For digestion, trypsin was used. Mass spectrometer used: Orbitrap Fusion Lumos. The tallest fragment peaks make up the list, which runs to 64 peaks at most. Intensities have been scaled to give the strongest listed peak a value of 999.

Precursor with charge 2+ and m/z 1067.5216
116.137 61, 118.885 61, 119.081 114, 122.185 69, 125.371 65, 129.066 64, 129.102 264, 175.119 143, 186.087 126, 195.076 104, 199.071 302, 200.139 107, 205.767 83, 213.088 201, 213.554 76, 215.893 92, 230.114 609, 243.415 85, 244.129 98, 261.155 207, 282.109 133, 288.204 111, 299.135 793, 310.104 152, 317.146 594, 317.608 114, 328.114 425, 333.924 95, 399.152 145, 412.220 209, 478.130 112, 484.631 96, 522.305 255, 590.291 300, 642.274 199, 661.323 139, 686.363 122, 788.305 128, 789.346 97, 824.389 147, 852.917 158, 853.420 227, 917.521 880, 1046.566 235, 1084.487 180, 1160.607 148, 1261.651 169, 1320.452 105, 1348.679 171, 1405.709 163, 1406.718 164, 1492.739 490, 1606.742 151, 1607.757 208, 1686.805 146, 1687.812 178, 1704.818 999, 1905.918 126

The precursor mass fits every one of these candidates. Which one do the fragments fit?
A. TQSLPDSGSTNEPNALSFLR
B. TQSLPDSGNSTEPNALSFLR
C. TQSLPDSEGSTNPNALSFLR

The answer is A, TQSLPDSGSTNEPNALSFLR. Ion matches (b and y): 15 for A, 13 for B and 11 for C.

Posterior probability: 99%
Assigned peaks: 175.119 y1, 186.087 NA internal, 213.088 b2-NH3, 230.114 b2, 288.204 y2, 299.135 b3-H2O, 317.146 b3, 412.220 b4-H2O, 522.305 y4, 852.917 y16^2+, 853.420 y16^2+ M+1, 917.521 y8, 1046.566 y9, 1160.607 y10, 1261.651 y11, 1348.679 y12, 1405.709 y13, 1406.718 y13 M+1, 1492.739 y14, 1607.757 y15, 1686.805 y16-H2O, 1687.812 y16-H2O M+1, 1704.818 y16